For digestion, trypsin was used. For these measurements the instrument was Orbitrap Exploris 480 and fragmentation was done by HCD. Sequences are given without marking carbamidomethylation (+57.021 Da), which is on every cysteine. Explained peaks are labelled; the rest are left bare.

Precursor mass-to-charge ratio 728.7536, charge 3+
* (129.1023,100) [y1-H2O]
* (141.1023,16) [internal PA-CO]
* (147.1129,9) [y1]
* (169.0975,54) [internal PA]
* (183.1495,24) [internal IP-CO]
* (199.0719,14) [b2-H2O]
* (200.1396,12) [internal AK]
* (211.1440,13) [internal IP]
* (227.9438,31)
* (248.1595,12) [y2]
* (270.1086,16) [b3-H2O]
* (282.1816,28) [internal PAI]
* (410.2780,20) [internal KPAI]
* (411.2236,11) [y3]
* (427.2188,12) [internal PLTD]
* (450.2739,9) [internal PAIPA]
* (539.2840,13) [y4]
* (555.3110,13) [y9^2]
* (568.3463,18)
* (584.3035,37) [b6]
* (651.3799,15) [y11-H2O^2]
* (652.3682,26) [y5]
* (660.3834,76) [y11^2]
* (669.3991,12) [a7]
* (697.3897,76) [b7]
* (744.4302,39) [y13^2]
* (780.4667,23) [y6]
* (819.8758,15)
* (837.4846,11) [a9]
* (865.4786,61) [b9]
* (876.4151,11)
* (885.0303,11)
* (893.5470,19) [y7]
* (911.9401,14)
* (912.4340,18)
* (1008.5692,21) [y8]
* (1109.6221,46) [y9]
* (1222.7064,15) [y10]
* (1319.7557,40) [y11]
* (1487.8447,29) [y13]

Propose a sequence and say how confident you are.
#1 [Acetyl]-SSAKPAIPAPLTDLKIQYTK, probability 90%

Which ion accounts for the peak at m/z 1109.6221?
m/z 1109.6221 is due to y9, that is, the last 9 residues (TDLKIQYTK), charge 1+.

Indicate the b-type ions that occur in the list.
b6, b7 and b9.

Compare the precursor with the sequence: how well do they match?
The computed m/z is 728.7473; the error is therefore +8.6 ppm.